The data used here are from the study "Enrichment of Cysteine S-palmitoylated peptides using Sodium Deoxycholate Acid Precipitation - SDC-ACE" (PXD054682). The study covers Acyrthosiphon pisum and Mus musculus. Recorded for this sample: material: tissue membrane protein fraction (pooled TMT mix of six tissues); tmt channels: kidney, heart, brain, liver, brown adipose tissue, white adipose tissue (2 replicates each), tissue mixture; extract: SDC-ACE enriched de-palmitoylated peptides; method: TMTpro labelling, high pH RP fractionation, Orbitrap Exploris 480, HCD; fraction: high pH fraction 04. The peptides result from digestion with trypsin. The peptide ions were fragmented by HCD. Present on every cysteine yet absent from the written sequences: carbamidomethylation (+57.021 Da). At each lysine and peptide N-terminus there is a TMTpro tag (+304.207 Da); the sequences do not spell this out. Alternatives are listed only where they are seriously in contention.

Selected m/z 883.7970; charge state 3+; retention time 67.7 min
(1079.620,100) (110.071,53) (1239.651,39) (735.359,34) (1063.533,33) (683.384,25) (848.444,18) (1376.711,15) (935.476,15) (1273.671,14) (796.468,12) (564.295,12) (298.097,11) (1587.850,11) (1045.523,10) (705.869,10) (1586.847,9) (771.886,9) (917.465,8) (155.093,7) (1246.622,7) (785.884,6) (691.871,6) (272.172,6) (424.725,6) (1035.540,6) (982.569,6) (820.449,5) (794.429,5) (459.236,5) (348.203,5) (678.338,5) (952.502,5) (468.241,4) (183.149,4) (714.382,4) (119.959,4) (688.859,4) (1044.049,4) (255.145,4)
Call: SGDGGGLSQPLHCPSVLPSVQPR
Est. probability: 99%
Molecular formula: C107[13C]7H186N32[15N]2O36S; Mass error: +1.0 ppm; Matched intensity: 87%; Bond coverage: 13 of 22; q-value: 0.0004; Source protein: Amine oxidase [copper-containing] 3 (Aoc3, O70423); Organism: Mus musculus; Measured neutral mass: 2648.369 Da; Order not fixed by the main ion series: S1-D3, P10-L11, S15-V16, P18-Q21, P22-R23
Peak identities:
  110.07 imm. H
  255.15 y2-NH3
  272.17 y2
  298.10 int. HC
  348.20 int. PLH
  564.30 b3
  678.34 b5
  683.38 y6
  688.86 y12(2+)
  705.87 b12(2+)
  735.36 b6
  785.88 b13(2+)
  796.47 y7
  820.45 a7
  848.44 b7
  917.47 b8-H2O
  935.48 b8
  982.57 y9
  1035.54 a9
  1045.52 b9-H2O
  1063.53 b9
  1079.62 y10
  1239.65 y11
  1273.67 b11
  1376.71 y12
  1586.85 y14
  1587.85 y14+i